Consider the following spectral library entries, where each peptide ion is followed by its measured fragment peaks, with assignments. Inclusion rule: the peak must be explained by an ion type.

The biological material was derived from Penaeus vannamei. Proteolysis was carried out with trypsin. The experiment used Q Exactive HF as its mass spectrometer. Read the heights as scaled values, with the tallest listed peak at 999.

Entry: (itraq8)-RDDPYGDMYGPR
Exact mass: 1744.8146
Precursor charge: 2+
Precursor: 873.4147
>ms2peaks
112.087 [86] (immonium R-NH3);
136.076 [72] (immonium Y);
158.093 [48] (y1-NH3);
175.118 [175] (y1);
255.144 [127] (y2-NH3);
272.171 [64] (y2);
305.210 [111] (cleaved tag);
312.166 [183] (y3-NH3);
329.195 [62] (y3);
433.171 [56] (int(DPYG));
461.311 [129] (b1);
475.235 [49] (y4-NH3);
559.314 [84] (b2-NH3);
562.268 [121] (b7^2);
576.336 [169] (b2);
606.275 [48] (y5-NH3);
623.295 [561] (y5);
673.347 [62] (b3-H2O);
674.338 [302] (b3-NH3);
691.365 [999] (b3);
738.332 [44] (y6);
864.902 [186] (p-NH3^2);
1037.450 [46] (y9-H2O);
1038.436 [70] (y9-NH3);
1055.462 [765] (y9);
1106.513 [44] (b7-NH3);
1123.532 [176] (b7);
1285.512 [44] (y11)
END
Confidence: 99%